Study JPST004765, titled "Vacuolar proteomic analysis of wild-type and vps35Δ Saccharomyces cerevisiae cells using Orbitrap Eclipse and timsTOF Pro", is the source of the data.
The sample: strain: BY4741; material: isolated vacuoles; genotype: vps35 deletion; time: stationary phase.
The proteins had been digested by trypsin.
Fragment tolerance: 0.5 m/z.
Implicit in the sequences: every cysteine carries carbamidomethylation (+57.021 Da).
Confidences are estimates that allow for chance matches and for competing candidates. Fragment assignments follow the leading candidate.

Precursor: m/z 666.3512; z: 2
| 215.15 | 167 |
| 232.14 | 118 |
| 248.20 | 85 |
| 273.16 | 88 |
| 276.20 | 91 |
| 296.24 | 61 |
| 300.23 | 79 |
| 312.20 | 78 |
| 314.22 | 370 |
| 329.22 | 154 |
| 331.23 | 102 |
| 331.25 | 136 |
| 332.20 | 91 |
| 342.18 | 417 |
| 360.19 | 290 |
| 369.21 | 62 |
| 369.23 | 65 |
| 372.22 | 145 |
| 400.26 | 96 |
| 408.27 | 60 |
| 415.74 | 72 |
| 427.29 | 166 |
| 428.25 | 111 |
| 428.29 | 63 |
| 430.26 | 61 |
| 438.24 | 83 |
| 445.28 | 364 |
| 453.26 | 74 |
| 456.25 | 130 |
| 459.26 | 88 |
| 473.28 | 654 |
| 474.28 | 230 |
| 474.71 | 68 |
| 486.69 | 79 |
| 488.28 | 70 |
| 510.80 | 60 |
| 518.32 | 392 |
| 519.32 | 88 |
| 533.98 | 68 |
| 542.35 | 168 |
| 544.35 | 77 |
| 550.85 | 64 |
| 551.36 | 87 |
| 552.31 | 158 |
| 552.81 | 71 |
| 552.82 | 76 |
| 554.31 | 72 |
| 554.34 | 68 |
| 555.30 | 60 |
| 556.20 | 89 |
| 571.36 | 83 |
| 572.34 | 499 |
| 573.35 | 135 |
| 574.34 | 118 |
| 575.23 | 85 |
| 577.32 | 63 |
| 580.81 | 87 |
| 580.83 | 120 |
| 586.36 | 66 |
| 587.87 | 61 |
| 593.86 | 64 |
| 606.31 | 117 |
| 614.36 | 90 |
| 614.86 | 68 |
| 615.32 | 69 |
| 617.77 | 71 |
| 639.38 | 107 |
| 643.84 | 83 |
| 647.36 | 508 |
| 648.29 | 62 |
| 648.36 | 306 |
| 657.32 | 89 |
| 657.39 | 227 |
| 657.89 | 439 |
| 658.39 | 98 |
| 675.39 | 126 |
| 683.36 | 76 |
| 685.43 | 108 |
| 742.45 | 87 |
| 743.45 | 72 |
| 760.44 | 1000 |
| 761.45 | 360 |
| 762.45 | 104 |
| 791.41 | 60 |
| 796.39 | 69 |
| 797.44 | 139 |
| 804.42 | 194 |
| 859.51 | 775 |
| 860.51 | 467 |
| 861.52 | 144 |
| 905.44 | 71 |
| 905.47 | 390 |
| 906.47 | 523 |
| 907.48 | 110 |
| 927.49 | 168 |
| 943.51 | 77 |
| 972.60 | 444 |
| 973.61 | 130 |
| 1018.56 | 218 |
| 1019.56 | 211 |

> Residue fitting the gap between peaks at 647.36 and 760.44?
Observed 113.08, residue mass 113.08, matched to leucine or isoleucine (L/I).

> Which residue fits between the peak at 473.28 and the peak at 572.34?
Here the gap is 99.06, a match for valine (V) with its residue mass of 99.07.

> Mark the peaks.
276.20  y2 +EK
518.32  y4 +EI
647.36  y5 +E
760.44  y6 +I
859.51  y7 +V
430.26  y7++
972.60  y8 +L
550.85  y9++ +Q
232.14  b3 +SGS
360.19  b4 +Q
473.28  b5 +L
572.34  b6 +V
685.43  b7 +I
943.51  b9 +EE
742.45  y6-H2O
342.18  b4-H2O
456.25  b5-NH3
554.31  b6-H2O
796.39  b8-H2O
797.44  b8-NH3
445.28  a5
544.35  a6
657.32  precursor-H2O++
474.28  b5 isotope
519.32  y4 isotope
573.35  b6 isotope
648.29  y5 isotope
761.45  y6 isotope
860.51  y7 isotope
973.61  y8 isotope

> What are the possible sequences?
SGSQLVIEEIEK (confidence 90%)